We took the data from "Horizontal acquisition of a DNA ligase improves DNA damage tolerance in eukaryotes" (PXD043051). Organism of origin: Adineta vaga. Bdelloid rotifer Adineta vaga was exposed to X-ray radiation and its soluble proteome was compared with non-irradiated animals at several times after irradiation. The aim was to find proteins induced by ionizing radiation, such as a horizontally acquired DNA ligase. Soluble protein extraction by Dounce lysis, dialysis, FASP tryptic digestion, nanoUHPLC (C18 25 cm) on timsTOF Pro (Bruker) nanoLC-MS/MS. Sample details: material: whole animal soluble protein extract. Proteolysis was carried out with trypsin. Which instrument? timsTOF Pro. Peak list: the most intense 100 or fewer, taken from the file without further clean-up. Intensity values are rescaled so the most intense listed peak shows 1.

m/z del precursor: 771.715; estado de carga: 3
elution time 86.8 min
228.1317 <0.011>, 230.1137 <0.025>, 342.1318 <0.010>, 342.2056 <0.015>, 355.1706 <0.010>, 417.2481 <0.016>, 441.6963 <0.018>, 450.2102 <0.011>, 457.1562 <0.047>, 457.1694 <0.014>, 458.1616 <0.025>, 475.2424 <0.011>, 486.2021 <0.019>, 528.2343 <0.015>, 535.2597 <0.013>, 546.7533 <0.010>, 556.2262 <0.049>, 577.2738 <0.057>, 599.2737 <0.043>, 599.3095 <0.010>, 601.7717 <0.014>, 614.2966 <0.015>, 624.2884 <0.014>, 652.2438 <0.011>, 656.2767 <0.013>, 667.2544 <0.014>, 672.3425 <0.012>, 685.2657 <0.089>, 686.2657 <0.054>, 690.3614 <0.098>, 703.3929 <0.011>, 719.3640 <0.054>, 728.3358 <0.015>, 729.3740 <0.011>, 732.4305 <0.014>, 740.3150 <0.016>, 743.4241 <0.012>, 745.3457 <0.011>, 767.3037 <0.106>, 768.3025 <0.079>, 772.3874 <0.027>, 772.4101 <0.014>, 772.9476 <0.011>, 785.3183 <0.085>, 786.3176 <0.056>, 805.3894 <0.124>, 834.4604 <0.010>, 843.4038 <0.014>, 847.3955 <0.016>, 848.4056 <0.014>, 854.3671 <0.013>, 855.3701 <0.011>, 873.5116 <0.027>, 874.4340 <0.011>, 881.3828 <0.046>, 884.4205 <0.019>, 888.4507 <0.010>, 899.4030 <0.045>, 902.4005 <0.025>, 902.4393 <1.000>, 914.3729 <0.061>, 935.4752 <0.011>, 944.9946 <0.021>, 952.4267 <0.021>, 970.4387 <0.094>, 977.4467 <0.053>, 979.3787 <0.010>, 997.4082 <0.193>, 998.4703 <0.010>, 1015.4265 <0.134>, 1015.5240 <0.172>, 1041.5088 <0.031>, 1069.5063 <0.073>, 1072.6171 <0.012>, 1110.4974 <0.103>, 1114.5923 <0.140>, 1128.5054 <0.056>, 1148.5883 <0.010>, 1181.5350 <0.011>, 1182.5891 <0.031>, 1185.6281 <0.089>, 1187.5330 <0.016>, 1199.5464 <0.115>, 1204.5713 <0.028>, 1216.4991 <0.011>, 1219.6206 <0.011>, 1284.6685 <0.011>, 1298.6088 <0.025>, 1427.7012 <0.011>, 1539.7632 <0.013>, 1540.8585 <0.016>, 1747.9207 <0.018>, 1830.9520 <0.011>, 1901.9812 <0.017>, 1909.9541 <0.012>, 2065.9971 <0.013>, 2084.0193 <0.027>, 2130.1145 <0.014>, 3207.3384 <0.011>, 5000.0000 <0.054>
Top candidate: SQPEEDVETLAVIPDLC(cam)LER (confidence 99%)
PTMs: carbamidomethylation on C17
Theoretical neutral mass: 2312.1206 Da
Stretches of unproven order: S1-E8, L18-R20
What each peak is: y3 at 417.2481; y4 at 577.2738; y5 at 690.3614; y6 at 805.3894; y7 at 902.4393; y8 at 1015.5240; y9 at 1114.5923; y10 at 1185.6281; b8 at 914.3729; b9 at 1015.4265; b10 at 1128.5054; b11 at 1199.5464; b12 at 1298.6088; y5-H2O at 672.3425; y7-H2O at 884.4205; b9-H2O at 997.4082; b10-H2O at 1110.4974; b11-H2O at 1181.5350; int(PDLC(cam)) at 486.2021